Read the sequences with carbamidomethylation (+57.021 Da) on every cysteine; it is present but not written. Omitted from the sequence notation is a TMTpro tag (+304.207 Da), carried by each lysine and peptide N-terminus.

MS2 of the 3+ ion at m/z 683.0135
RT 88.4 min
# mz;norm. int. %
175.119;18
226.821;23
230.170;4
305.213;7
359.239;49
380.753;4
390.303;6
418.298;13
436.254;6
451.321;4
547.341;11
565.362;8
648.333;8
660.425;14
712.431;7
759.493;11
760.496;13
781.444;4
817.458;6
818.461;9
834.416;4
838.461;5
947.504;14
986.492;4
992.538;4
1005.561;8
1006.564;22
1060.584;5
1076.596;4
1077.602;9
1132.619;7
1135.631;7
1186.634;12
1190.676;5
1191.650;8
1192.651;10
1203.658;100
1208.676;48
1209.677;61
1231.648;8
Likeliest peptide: MPDWVQTGFTEYLR - 0.90
Modified residues: only the fixed ones
Elemental formula: C88[13C]7H140N20[15N]2O26S
Monoisotopic mass: 2046.0205 Da
Matched intensity: 8%
Cleavages seen: 5 of 13
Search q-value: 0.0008
Ion assignments: 175.12 -> y1 | 986.49 -> y8 | 436.25 -> b1 | 648.33 -> b3 | 834.42 -> b4 | 305.21 -> intact tag
Probably mixed in: IEIVMDALR (2+), giving 359.24 -> y3 | 547.34 -> b2 | 660.43 -> b3 | 759.49 -> b4 | 817.46 -> y7 | 1005.56 -> b6 | 1076.60 -> b7

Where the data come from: Enzyme: trypsin. Instrument | Orbitrap Fusion Lumos.